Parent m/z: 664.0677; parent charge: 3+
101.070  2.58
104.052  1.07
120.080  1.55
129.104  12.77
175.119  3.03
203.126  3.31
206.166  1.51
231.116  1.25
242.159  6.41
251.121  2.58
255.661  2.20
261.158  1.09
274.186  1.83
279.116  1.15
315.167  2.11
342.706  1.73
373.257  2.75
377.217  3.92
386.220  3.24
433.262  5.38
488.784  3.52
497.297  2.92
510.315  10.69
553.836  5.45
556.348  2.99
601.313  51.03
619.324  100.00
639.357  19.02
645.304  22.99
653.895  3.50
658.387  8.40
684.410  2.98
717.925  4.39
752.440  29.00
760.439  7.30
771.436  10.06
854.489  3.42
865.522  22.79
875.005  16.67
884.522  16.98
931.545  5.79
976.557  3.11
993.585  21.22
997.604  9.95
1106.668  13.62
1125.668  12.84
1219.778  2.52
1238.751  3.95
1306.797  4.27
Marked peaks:
m/z 175.119: y1
m/z 274.186: y2
m/z 373.257: y3
m/z 510.315: y4
m/z 255.661: y4(2+)
m/z 639.357: y5
m/z 752.440: y6
m/z 865.522: y7
m/z 433.262: y7(2+)
m/z 993.585: y8
m/z 497.297: y8(2+)
m/z 1106.668: y9
m/z 553.836: y9(2+)
m/z 1306.797: y11
m/z 653.895: y11(2+)
m/z 717.925: y12(2+)
m/z 875.005: y15(2+)
m/z 931.545: y16(2+)
m/z 556.348: b5
m/z 684.410: b6
m/z 342.706: b6(2+)
m/z 771.436: b7
m/z 386.220: b7(2+)
m/z 884.522: b8
m/z 997.604: b9
m/z 1125.668: b10
m/z 1238.751: b11
m/z 976.557: y8-17
m/z 488.784: y8-17(2+)
m/z 377.217: b7-18(2+)
m/z 658.387: parent-17(3+)
m/z 315.167: internal-ISN
m/z 101.070: immonium Q
Match: KISNIQSILQILEHVVR [99%]
PTMs: none
Bonds covered: 14 of 16
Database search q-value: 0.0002
Order not shown by the fragments: S3-I5

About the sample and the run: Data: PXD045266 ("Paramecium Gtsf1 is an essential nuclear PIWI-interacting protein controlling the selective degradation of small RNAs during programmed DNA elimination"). The sample material stems from Paramecium triaurelia. Sample conditions: strain: 51; material: whole cells; time: about 1.5 h before onset of autogamy; extract: anti-FLAG immunoprecipitation. The proteins had been digested by trypsin. The experiment used LTQ Orbitrap Elite as its mass spectrometer.